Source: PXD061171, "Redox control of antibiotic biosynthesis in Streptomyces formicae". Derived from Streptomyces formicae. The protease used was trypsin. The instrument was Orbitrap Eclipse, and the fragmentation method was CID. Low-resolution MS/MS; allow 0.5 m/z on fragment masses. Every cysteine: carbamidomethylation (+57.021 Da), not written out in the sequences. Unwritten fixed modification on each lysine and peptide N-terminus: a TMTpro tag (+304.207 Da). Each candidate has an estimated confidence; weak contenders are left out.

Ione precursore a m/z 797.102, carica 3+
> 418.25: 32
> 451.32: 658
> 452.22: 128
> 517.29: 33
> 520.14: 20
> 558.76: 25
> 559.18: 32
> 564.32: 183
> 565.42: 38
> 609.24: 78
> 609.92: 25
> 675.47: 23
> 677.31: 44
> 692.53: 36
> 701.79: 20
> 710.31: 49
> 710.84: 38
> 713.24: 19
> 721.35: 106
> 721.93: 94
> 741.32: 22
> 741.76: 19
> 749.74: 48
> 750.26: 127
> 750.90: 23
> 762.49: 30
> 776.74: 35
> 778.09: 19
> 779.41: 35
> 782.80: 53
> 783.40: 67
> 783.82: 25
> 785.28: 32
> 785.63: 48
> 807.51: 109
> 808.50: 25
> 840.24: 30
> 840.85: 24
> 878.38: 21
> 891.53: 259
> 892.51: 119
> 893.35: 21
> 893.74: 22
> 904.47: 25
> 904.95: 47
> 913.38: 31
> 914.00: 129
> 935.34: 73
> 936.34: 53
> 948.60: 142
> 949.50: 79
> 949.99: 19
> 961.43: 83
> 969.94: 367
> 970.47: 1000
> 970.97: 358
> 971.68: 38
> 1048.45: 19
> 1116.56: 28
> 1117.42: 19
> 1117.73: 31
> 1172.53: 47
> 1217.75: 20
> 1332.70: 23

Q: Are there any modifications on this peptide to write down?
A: Modifications to report: none.

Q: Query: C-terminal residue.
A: Lysine, i.e. K.

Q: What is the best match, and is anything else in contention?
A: IVCTLGPATDSYDQIK 0.99

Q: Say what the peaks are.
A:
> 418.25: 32 b1
> 451.32: 658 y1
> 452.22: 128 y1 M+1
> 517.29: 33 b2
> 520.14: 20 n/a
> 558.76: 25 n/a
> 559.18: 32 n/a
> 564.32: 183 y2
> 565.42: 38 y2 M+1
> 609.24: 78 n/a
> 609.92: 25 n/a
> 675.47: 23 y3-NH3
> 677.31: 44 b3
> 692.53: 36 y3
> 701.79: 20 n/a
> 710.31: 49 n/a
> 710.84: 38 n/a
> 713.24: 19 n/a
> 721.35: 106 y10^2+
> 721.93: 94 n/a
> 741.32: 22 n/a
> 741.76: 19 n/a
> 749.74: 48 n/a
> 750.26: 127 y11^2+
> 750.90: 23 n/a
> 762.49: 30 n/a
> 776.74: 35 n/a
> 778.09: 19 n/a
> 779.41: 35 n/a
> 782.80: 53 n/a
> 783.40: 67 n/a
> 783.82: 25 n/a
> 785.28: 32 n/a
> 785.63: 48 n/a
> 807.51: 109 y4
> 808.50: 25 y4 M+1
> 840.24: 30 n/a
> 840.85: 24 n/a
> 878.38: 21 n/a
> 891.53: 259 b5
> 892.51: 119 b5 M+1
> 893.35: 21 n/a
> 893.74: 22 n/a
> 904.47: 25 n/a
> 904.95: 47 n/a
> 913.38: 31 n/a
> 914.00: 129 n/a
> 935.34: 73 n/a
> 936.34: 53 n/a
> 948.60: 142 b6
> 949.50: 79 b6 M+1
> 949.99: 19 n/a
> 961.43: 83 b15-H2O^2+ or b15-NH3^2+
> 969.94: 367 b15^2+
> 970.47: 1000 y5
> 970.97: 358 n/a
> 971.68: 38 n/a
> 1048.45: 19 n/a
> 1116.56: 28 b8
> 1117.42: 19 b8 M+1
> 1117.73: 31 n/a
> 1172.53: 47 y7
> 1217.75: 20 b9
> 1332.70: 23 b10

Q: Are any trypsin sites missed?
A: None.

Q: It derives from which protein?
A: Pyruvate kinase (KY5_1972c, A0A291Q5B4), residues 6 to 21.

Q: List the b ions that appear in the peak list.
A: b1, b2, b3, b5, b6, b8, b9, b10 and b15.

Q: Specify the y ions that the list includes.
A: y1, y2, y3, y4, y5, y7, y10 and y11.